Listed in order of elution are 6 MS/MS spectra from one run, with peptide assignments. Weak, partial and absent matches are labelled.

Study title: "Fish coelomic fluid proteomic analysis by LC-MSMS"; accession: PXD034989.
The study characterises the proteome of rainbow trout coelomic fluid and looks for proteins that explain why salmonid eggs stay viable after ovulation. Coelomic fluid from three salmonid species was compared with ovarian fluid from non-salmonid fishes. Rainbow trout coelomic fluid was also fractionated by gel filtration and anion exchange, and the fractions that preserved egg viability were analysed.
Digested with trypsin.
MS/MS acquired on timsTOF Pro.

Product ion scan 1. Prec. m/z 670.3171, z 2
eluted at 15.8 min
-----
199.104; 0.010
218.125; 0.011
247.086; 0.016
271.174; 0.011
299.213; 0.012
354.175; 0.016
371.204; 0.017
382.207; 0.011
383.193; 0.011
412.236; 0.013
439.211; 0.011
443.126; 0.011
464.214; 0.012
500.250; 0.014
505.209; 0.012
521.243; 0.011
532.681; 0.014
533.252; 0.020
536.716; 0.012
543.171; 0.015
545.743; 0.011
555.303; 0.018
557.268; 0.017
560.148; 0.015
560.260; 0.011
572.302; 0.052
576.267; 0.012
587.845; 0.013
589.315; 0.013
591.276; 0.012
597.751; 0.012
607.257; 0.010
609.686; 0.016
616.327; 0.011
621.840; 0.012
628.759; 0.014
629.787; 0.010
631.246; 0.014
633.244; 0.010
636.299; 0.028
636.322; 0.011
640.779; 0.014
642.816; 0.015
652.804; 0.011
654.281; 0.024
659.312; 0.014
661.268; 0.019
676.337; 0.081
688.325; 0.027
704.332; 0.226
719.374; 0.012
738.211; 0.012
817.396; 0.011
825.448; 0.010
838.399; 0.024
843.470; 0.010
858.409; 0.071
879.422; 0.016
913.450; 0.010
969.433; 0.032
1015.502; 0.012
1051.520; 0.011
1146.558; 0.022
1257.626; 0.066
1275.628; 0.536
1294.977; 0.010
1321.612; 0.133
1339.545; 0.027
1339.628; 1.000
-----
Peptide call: RVDEGFPGM(+15.99)TSK
Est. probability: 90%
Alternatives: none
PTMs: oxidation on M9
Calculated mass: 1338.6238 Da
Observed mass: 1338.620 Da
Explained peaks:
- 636.299: y6
- 969.433: y9
- 371.204: b3
- 500.250: b4
- 557.268: b5
- 704.332: b6
- 858.409: b8
- 464.214: y4-H2O
- 521.243: y5-H2O
- 572.302: y6-CH4SO
- 719.374: y7-CH4SO
- 354.175: b3-NH3
- 676.337: a6
- 1339.628: precursor

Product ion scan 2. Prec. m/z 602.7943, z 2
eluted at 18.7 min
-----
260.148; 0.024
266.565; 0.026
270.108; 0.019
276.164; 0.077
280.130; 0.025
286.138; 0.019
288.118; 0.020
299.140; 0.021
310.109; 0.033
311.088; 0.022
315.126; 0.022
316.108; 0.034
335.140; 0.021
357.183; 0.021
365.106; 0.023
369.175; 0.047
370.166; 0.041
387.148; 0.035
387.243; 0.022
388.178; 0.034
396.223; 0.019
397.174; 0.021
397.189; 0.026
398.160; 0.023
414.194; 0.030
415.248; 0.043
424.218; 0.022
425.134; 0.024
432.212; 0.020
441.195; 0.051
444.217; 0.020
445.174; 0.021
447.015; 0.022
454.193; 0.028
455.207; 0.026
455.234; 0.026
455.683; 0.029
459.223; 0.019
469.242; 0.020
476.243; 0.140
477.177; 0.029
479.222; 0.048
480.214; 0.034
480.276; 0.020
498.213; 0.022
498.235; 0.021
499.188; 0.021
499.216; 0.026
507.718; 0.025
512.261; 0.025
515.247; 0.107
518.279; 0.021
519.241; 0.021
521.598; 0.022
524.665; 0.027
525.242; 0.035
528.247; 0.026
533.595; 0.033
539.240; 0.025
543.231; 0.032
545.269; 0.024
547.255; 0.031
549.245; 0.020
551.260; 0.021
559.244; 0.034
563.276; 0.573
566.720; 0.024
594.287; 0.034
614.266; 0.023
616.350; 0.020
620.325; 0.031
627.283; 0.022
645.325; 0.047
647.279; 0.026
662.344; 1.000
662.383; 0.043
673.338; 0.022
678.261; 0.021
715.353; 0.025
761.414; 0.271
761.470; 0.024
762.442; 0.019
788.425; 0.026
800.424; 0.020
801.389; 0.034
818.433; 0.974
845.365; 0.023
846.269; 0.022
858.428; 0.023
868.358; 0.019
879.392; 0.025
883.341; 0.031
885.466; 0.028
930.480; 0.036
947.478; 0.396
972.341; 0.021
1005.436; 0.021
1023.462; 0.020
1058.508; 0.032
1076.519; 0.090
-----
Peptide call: GAEEGVVSAETR
Est. probability: 99%
Alternatives: none
PTMs: none
Calculated mass: 1203.5731 Da
Observed mass: 1203.574 Da
Explained peaks:
- 276.164: y2
- 476.243: y4
- 563.276: y5
- 662.344: y6
- 761.414: y7
- 818.433: y8
- 947.478: y9
- 1076.519: y10
- 387.148: b4
- 543.231: b6
- 388.178: y3-NH3
- 459.223: y4-NH3
- 545.269: y5-H2O
- 645.325: y6-NH3
- 800.424: y8-H2O
- 1058.508: y10-H2O
- 515.247: a6
- 594.287: precursor-NH3²⁺
- 270.108: int. SAE-H2O
- 286.138: int. EGV
- 288.118: int. SAE

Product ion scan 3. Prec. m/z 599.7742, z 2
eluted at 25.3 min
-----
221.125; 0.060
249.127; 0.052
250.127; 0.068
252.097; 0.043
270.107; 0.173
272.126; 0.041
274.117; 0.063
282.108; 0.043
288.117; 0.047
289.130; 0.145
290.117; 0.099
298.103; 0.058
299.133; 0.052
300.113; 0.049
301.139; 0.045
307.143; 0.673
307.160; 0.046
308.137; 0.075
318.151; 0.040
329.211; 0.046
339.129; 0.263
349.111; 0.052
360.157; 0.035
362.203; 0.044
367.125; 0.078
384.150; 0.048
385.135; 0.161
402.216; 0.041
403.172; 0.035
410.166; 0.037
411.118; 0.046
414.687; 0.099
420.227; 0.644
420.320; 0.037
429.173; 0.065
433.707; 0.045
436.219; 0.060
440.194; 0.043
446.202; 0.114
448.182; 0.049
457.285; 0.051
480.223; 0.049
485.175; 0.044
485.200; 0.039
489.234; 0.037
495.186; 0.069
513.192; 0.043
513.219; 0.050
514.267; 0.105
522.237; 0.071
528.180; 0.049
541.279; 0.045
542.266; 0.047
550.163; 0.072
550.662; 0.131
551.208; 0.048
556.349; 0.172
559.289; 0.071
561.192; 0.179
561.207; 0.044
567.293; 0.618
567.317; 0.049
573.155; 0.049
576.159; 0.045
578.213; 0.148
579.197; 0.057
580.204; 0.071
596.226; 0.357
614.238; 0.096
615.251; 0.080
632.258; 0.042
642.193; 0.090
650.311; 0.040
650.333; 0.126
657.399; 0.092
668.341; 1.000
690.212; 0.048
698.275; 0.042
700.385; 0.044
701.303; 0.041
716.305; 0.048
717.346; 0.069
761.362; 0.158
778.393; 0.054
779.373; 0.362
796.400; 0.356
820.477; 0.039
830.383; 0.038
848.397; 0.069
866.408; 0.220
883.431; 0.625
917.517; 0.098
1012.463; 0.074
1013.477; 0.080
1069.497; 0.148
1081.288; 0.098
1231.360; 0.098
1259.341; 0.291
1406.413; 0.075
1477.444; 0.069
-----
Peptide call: EGESQTFLC(+57.02)K
Est. probability: 99%
Alternatives: none
PTMs: carbamidomethylation on C9
Calculated mass: 1197.5336 Da
Observed mass: 1197.534 Da
Explained peaks:
- 307.143: y2
- 420.227: y3
- 567.293: y4
- 668.341: y5
- 796.400: y6
- 883.431: y7
- 1069.497: y9
- 289.130: y2-H2O
- 290.117: y2-NH3
- 402.216: y3-H2O
- 650.333: y5-H2O
- 778.393: y6-H2O
- 779.373: y6-NH3
- 866.408: y7-NH3
- 433.707: y7-NH3²⁺
- 298.103: b3-H2O
- 385.135: b4-H2O
- 513.192: b5-H2O
- 614.238: b6-H2O
- 288.117: a3
- 522.237: int. TFLC(+57.02)

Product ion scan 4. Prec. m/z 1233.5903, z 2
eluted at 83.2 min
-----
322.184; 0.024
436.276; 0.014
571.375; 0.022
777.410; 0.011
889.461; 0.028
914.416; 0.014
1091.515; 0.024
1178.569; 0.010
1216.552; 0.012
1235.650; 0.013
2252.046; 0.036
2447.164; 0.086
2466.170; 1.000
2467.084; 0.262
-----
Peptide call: TLALNTC(+57.02)GTQLEEEEDNLIFR
Est. probability: 60%
Alternatives: none of these, probability 40%
Observed mass: 2465.166 Da
Explained peaks:
- 322.184: y2
- 777.410: y6
- 2252.046: y19
- 2466.170: precursor

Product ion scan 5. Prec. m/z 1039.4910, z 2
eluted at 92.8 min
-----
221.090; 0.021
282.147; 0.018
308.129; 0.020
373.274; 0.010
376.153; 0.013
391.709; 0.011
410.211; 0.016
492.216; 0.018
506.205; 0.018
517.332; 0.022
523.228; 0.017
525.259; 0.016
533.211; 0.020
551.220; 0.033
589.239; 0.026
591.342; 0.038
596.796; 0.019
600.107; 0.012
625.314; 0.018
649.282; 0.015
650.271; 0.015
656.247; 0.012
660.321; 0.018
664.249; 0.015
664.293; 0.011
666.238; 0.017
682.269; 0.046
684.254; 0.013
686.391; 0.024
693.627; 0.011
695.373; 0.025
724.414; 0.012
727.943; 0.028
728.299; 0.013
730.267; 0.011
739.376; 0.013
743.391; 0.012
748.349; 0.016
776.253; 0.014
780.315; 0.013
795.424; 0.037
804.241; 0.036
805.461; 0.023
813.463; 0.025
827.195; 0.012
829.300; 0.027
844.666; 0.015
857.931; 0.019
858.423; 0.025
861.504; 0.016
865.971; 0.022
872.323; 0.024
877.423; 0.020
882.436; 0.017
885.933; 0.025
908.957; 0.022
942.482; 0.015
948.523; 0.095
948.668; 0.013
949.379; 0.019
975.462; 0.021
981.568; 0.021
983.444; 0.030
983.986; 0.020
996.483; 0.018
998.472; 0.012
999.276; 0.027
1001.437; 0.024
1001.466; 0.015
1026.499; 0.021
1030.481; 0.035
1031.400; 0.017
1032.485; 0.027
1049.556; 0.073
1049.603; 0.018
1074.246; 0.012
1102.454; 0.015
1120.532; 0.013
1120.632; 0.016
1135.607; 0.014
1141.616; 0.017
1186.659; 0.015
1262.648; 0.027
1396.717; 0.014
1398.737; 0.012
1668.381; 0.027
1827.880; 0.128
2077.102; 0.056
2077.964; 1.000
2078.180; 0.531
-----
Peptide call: SYGGWMM(+15.99)SLTSGVNSMLLK
Est. probability: 99%
Alternatives: none
PTMs: oxidation on M7
Calculated mass: 2076.9683 Da
Observed mass: 2076.967 Da
Explained peaks:
- 373.274: y3
- 591.342: y5
- 948.523: y9
- 1049.556: y10
- 1396.717: y13
- 885.933: y16²⁺
- 1827.880: y17
- 308.129: b3
- 551.220: b5
- 682.269: b6
- 829.300: b7
- 877.423: y16-NH3²⁺
- 533.211: b5-H2O
- 664.249: b6-H2O
- 523.228: a5
- 1030.481: precursor-H2O²⁺
- 2077.964: precursor

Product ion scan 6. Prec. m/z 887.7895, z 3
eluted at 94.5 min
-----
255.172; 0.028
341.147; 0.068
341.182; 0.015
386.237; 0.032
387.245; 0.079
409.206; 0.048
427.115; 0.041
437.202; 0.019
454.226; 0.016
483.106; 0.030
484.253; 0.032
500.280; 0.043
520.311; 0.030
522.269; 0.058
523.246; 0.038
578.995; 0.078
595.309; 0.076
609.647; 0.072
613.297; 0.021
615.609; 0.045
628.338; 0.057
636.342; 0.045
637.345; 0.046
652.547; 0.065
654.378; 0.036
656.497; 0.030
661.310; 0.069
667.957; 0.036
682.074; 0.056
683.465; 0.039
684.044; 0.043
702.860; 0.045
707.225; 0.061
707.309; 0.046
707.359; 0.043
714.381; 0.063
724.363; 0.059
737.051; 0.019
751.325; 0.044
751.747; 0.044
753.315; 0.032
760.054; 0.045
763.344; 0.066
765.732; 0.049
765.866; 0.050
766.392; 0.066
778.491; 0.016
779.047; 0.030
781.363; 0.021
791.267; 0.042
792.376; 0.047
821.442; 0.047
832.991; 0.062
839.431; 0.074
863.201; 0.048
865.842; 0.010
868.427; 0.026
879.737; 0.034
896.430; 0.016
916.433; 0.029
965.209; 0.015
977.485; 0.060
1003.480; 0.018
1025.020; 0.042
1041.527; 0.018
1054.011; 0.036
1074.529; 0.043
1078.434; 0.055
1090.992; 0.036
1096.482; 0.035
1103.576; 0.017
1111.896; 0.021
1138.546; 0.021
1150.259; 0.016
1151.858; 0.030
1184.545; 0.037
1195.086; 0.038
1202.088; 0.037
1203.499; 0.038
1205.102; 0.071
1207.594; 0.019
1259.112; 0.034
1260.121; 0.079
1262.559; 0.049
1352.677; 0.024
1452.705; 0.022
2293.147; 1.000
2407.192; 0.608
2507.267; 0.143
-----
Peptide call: (-17.03)-QTVGPFTSANFTFEPKQRSVSPPR
Est. probability: 60%
Alternatives: none of these, probability 40%
Observed mass: 2660.347 Da
Explained peaks:
- 714.381: y12²⁺
- 1025.020: y18²⁺
- 613.297: b6
- 868.427: b16²⁺
- 1054.011: b19²⁺
- 2293.147: b21
- 1138.546: b21-NH3²⁺